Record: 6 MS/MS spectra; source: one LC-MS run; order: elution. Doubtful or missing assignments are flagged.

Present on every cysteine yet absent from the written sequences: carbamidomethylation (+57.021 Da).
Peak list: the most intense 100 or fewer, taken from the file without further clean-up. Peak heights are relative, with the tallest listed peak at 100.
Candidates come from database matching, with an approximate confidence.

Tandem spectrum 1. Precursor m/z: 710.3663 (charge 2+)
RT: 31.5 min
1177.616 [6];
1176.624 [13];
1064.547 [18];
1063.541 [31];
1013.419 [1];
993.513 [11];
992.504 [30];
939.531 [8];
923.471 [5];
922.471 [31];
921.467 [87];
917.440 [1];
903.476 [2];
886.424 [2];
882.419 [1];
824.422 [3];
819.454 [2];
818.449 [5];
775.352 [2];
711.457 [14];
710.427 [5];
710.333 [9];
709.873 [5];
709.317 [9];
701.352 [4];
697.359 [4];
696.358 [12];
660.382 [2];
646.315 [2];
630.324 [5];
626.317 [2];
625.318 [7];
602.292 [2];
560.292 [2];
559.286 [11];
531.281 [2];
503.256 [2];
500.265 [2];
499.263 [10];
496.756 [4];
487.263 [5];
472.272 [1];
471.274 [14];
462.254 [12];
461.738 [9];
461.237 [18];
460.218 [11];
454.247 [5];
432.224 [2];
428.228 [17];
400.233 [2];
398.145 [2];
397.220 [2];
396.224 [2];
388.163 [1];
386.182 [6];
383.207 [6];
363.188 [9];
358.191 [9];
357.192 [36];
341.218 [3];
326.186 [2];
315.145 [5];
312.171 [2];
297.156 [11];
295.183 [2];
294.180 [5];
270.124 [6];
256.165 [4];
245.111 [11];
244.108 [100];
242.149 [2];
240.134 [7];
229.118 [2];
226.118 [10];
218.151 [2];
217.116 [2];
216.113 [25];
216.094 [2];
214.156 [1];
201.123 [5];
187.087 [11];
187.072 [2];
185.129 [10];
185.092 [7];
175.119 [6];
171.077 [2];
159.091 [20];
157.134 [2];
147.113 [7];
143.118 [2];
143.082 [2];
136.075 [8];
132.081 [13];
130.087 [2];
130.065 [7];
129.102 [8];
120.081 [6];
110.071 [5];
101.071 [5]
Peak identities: 147.113 [y(1) +K], 363.188 [y(3) +SE], 462.254 [y(4) +V], 625.318 [y(5) +Y], 696.358 [y(6) +A], 824.422 [y(7) +Q], 921.467 [y(8) +P], 461.237 [y(8)++], 992.504 [y(9) +A], 496.756 [y(9)++], 1063.541 [y(10) +A], 1176.624 [y(11) +L], 244.108 [b(2) +GW], 357.192 [b(3) +L], 428.228 [b(4) +A], 499.263 [b(5) +A], 129.102 [y(1)-H2O], 130.087 [y(1)-NH3], 216.113 [a(2)], 400.233 [a(4)], 471.274 [a(5)], 143.082 [int(AA)], 157.134 [int(LA-CO)], 185.129 [int(LA)], 226.118 [int(PQ)], 240.134 [int(AAP)], 256.165 [int(LAA)], 297.156 [int(APQ)], 460.218 [int(PQAY)], 559.286 [int(PQAYV)], 646.315 [int(PQAYVS)], 101.071 [Q immonium], 136.075 [Y immonium], 159.091 [W immonium], 217.116 [a(2) M+1], 245.111 [b(2) M+1], 461.738 [y(8)++ M+1], 472.272 [a(5) M+1], 500.265 [b(5) M+1], 560.292 [int(PQAYV) M+1], 626.317 [y(5) M+1], 697.359 [y(6) M+1], 922.471 [y(8) M+1], 923.471 [y(8) M+2], 993.513 [y(9) M+1], 1064.547 [y(10) M+1]
Sequences that fit:
  GWLAAPQAYVSEK (prob. 99%)
Bonds covered: 10 of 12
Protein match: 1,4-alpha-glucan-branching enzyme (GBE1, Q04446)

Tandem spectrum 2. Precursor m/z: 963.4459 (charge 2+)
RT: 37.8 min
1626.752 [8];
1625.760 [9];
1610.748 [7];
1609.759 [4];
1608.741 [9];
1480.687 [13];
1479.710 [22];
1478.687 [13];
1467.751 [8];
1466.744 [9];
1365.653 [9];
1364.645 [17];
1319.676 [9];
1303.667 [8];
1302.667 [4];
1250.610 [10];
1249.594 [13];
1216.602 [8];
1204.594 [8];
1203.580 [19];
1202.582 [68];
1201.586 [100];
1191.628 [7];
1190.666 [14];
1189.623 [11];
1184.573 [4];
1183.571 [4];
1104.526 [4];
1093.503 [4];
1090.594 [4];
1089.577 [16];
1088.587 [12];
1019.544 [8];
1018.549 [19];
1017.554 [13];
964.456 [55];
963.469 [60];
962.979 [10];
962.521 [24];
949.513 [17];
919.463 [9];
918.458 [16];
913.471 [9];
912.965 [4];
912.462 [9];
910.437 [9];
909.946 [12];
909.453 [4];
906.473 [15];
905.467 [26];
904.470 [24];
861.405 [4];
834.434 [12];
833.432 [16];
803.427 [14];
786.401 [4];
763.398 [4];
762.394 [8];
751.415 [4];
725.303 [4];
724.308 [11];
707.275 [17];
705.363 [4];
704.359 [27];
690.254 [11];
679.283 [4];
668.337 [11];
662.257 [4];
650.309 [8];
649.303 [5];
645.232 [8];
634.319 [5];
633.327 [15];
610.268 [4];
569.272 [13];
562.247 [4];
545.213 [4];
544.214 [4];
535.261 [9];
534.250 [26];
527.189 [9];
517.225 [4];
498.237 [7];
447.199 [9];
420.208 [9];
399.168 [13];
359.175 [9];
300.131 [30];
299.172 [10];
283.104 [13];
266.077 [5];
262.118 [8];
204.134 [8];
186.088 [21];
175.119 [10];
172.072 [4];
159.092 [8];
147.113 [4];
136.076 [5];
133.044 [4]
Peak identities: 147.113 [y(1) +K], 204.134 [y(2) +G], 420.208 [y(4) +SE], 534.250 [y(5) +N], 633.327 [y(6) +V], 704.359 [y(7) +A], 803.427 [y(8) +V], 918.458 [y(9) +D], 1104.526 [y(10) +W], 1201.586 [y(11) +P], 1364.645 [y(12) +Y], 1478.687 [y(13) +N], 1625.760 [y(14) +F], 172.072 [b(2) +NG], 300.131 [b(3) +Q], 447.199 [b(4) +F], 724.308 [b(6) +NY], 517.225 [y(5)-NH3], 786.401 [y(8)-NH3], 1183.571 [y(11)-H2O], 1184.573 [y(11)-NH3], 1608.741 [y(14)-NH3], 283.104 [b(3)-NH3], 544.214 [b(5)-NH3], 707.275 [b(6)-NH3], 186.088 [int(GQ)], 262.118 [int(FN)], 399.168 [int(PWD)], 498.237 [int(PWDV)], 569.272 [int(PWDVA)], 668.337 [int(PWDVAV)], 136.076 [Y immonium], 159.092 [W immonium], 545.213 [b(5)-NH3 M+1], 705.363 [y(7) M+1], 919.463 [y(9) M+1], 1202.582 [y(11) M+1], 1203.580 [y(11) M+2], 1365.653 [y(12) M+1], 1626.752 [y(14) M+1]
Sequences that fit:
  NGQFNYPWDVAVNSEGK with an M+1 precursor (prob. 90%)
Bonds covered: 14 of 16
Protein match: E3 ubiquitin-protein ligase TRIM71 (TRIM71, Q2Q1W2)

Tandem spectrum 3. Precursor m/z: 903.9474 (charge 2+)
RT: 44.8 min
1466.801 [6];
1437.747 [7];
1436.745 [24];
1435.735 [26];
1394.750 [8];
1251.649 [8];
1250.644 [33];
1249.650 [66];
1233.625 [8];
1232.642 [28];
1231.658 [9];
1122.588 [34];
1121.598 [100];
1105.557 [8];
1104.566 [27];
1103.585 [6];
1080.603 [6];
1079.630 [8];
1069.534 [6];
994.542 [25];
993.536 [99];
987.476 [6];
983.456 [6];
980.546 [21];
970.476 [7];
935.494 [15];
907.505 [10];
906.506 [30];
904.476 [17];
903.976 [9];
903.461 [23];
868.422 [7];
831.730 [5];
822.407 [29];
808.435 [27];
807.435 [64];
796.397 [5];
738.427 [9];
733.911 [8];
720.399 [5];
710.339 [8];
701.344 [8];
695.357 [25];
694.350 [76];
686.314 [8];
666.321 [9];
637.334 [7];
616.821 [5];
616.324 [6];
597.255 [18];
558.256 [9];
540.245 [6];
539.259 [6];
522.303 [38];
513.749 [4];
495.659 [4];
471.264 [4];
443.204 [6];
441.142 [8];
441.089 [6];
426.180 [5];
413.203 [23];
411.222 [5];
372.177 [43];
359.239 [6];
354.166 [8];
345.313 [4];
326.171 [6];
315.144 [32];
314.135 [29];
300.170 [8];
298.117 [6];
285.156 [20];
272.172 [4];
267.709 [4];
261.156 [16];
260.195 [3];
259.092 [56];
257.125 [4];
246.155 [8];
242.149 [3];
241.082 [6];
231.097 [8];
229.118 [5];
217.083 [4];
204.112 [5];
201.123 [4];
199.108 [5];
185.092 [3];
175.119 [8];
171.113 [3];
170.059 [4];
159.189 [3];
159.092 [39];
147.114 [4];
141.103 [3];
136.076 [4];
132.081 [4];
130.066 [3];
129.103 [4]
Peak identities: 175.119 [y(1) +R], 246.155 [y(2) +A], 359.239 [y(3) +L], 522.303 [y(4) +Y], 637.334 [y(5) +D], 694.350 [y(6) +G], 807.435 [y(7) +I], 906.506 [y(8) +V], 993.536 [y(9) +S], 1121.598 [y(10) +Q], 1249.650 [y(11) +Q], 1435.735 [y(12) +W], 259.092 [b(2) +EE], 372.177 [b(3) +I], 558.256 [b(4) +W], 686.314 [b(5) +Q], 1103.585 [y(10)-H2O], 1104.566 [y(10)-NH3], 616.324 [y(11)-H2O++], 241.082 [b(2)-H2O], 354.166 [b(3)-H2O], 540.245 [b(4)-H2O], 983.456 [b(8)-NH3], 231.097 [a(2)], 171.113 [int(IG)], 257.125 [int(QQ)], 300.170 [int(IW)], 315.144 [int(WQ)], 443.204 [int(WQQ)], 136.076 [Y immonium], 159.092 [W immonium], 616.821 [y(11)-H2O++ M+1], 695.357 [y(6) M+1], 808.435 [y(7) M+1], 907.505 [y(8) M+1], 994.542 [y(9) M+1], 1250.644 [y(11) M+1], 1251.649 [y(11) M+2], 1436.745 [y(12) M+1], 1437.747 [y(12) M+2]
Sequences that fit:
  EEIWQQSVIGDYLAR (prob. 90%)
Bonds covered: 13 of 14
Protein match: Nucleolar transcription factor 1 (UBTF, P17480)
Probably mixed in: DLVSACDLLGVGAEYAR (2+, m/z 904.95): 229.118 [b(2)], 666.321 [y(6)], 822.407 [y(8)], 935.494 [y(9)], 987.476 [b(9)]

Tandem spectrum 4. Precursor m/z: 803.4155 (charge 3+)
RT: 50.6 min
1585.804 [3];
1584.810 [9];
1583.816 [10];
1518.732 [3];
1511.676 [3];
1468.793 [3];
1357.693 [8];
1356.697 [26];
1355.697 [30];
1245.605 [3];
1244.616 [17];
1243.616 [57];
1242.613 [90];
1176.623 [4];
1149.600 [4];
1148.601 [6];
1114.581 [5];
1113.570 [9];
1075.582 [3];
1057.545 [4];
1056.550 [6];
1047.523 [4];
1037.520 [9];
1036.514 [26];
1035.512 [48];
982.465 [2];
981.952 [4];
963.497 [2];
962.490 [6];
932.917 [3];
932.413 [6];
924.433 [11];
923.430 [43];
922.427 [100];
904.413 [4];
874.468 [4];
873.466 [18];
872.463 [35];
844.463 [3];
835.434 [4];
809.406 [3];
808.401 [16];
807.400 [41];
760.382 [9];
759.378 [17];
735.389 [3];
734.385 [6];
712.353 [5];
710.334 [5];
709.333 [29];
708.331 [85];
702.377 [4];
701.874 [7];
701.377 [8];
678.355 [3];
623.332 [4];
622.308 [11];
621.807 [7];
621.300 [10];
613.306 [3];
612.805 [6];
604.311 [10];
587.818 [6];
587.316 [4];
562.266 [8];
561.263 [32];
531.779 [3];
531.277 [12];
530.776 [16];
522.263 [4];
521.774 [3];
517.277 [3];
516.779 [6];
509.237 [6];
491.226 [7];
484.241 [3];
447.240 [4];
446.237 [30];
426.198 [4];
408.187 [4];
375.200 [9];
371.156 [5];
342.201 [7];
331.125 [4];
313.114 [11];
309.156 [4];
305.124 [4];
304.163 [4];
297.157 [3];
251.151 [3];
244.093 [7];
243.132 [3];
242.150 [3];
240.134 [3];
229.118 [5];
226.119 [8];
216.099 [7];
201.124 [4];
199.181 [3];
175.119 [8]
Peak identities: 175.119 [y(1) +R], 304.163 [y(2) +E], 375.200 [y(3) +A], 446.237 [y(4) +A], 561.263 [y(5) +D], 708.331 [y(6) +F], 807.400 [y(7) +V], 922.427 [y(8) +D], 1035.512 [y(9) +L], 1148.601 [y(10) +I], 1518.732 [y(14)], 297.157 [b(3) +QAP], 904.413 [y(8)-H2O], 1047.523 [y(19)-NH3++], 408.187 [b(4)-NH3], 509.237 [b(5)-NH3], 759.378 [b(7)-NH3], 872.463 [b(8)-NH3], 1056.550 [b(10)-NH3], 1113.570 [b(11)-NH3], 1242.613 [b(12)-NH3], 1355.697 [b(13)-NH3], 678.355 [b(13)-NH3++], 1468.793 [b(14)-NH3], 1583.816 [b(15)-NH3], 201.124 [int(LD-CO)], 226.119 [int(PQ)], 229.118 [int(LD)], 243.132 [int(EI)], 251.151 [int(IH)], 342.201 [int(ILD)], 371.156 [int(PSGE)], 484.241 [int(PSGEI)], 447.240 [y(4) M+1], 562.266 [y(5) M+1], 709.333 [y(6) M+1], 710.334 [y(6) M+2], 760.382 [b(7)-NH3 M+1], 808.401 [y(7) M+1], 809.406 [y(7) M+2], 873.466 [b(8)-NH3 M+1], 874.468 [b(8)-NH3 M+2], 923.430 [y(8) M+1], 924.433 [y(8) M+2], 1036.514 [y(9) M+1], 1037.520 [y(9) M+2], 1057.545 [b(10)-NH3 M+1], 1114.581 [b(11)-NH3 M+1], 1149.600 [y(10) M+1], 1243.616 [b(12)-NH3 M+1], 1244.616 [b(12)-NH3 M+2], 1356.697 [b(13)-NH3 M+1], 1357.693 [b(13)-NH3 M+2], 1584.810 [b(15)-NH3 M+1], 1585.804 [b(15)-NH3 M+2]
Sequences that fit:
  QAPQTIHLPSGEILDVFDAAER with an M+1 precursor (prob. 80%)
  Q(deam)APQTIHLPSGEILDVFDAAER (prob. 10%)
Protein match: Cytoplasmic aconitate hydratase (ACO1, P21399)

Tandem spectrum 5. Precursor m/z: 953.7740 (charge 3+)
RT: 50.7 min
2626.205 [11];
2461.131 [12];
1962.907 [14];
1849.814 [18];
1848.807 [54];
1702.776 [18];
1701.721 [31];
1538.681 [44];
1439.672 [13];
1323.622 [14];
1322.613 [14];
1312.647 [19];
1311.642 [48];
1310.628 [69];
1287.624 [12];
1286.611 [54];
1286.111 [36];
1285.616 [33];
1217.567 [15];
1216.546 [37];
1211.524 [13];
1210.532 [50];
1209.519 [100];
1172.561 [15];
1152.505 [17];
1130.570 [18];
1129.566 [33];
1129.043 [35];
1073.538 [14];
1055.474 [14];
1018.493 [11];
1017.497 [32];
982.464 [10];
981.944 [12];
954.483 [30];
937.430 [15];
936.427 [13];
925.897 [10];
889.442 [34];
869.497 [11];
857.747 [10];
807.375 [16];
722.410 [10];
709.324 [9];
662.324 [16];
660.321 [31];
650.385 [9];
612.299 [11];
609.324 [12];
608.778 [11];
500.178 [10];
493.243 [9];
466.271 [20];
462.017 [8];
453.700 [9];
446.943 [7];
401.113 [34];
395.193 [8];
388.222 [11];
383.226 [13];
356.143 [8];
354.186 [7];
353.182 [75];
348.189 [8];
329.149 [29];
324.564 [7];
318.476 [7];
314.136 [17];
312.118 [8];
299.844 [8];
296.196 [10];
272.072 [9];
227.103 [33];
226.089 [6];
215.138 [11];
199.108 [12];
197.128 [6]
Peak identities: 660.321 [y(5)], 807.375 [y(6) +F], 936.427 [y(7) +E], 1152.505 [y(9) +SE], 1209.519 [y(10) +G], 1322.613 [y(11) +I], 1538.681 [y(13) +SE], 1701.721 [y(14) +Y], 1848.807 [y(15) +F], 1129.043 [y(19)++], 1172.561 [y(20)++ +S], 1285.616 [y(22)++ +PE], 395.193 [y(6)-H2O++], 296.196 [int(PVV)], 314.136 [int(PES)], 383.226 [int(SPVV)], 609.324 [int(PESPVV)], 937.430 [y(7) M+1], 1210.532 [y(10) M+1], 1286.111 [y(22)++ M+1], 1286.611 [y(22)++ M+2], 1323.622 [y(11) M+1], 1849.814 [y(15) M+1]
Sequences that fit:
  SSN(deam)PESPVVIFYSEIGSEEFSNFHR (prob. 98%)
Bonds covered: 12 of 24
Protein match: UDP-glucose:glycoprotein glucosyltransferase 1 (UGGT1, Q9NYU2)

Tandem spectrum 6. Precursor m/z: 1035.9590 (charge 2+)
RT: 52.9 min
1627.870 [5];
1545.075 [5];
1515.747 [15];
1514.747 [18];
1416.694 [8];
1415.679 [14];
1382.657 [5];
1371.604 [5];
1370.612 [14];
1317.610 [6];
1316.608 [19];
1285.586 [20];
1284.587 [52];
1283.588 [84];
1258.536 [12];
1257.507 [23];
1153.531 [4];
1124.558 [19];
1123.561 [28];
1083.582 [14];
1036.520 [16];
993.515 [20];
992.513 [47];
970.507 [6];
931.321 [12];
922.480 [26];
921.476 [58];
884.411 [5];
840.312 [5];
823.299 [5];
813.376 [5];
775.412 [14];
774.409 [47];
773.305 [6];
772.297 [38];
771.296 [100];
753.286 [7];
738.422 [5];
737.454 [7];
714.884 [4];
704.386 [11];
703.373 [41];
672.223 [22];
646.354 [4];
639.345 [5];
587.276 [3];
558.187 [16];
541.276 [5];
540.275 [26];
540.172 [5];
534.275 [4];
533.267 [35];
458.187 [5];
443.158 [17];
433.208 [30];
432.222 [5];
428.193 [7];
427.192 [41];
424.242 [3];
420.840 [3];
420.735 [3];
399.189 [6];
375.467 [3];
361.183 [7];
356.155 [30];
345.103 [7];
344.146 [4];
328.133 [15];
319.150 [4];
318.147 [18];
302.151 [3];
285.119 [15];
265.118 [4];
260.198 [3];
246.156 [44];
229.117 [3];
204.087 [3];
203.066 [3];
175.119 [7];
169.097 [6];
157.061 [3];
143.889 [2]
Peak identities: 175.119 [y(1) +R], 246.156 [y(2) +A], 361.183 [y(3) +D], 432.222 [y(4) +A], 533.267 [y(5) +T], 646.354 [y(6) +L], 703.373 [y(7) +G], 774.409 [y(8) +A], 921.476 [y(9) +F], 992.513 [y(10) +A], 1123.561 [y(11) +M], 1283.588 [y(12) +C], 1382.657 [y(13) +V], 672.223 [b(6)-NH3], 771.296 [b(7)-NH3], 931.321 [b(8)-NH3], 229.117 [int(LD)], 344.146 [int(LDD)], 345.103 [int(DDN)], 458.187 [int(LDDN)], 534.275 [y(5) M+1], 772.297 [b(7)-NH3 M+1], 773.305 [b(7)-NH3 M+2], 775.412 [y(8) M+1], 922.480 [y(9) M+1], 993.515 [y(10) M+1], 1124.558 [y(11) M+1], 1284.587 [y(12) M+1], 1285.586 [y(12) M+2]
Sequences that fit:
  CALDDNVCMAFAGLTADAR (prob. 99%)
Bonds covered: 13 of 18
Protein match: Proteasome subunit alpha type-7 (PSMA7, O14818)

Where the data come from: The sample derives from Homo sapiens. Dissociation method: HCD.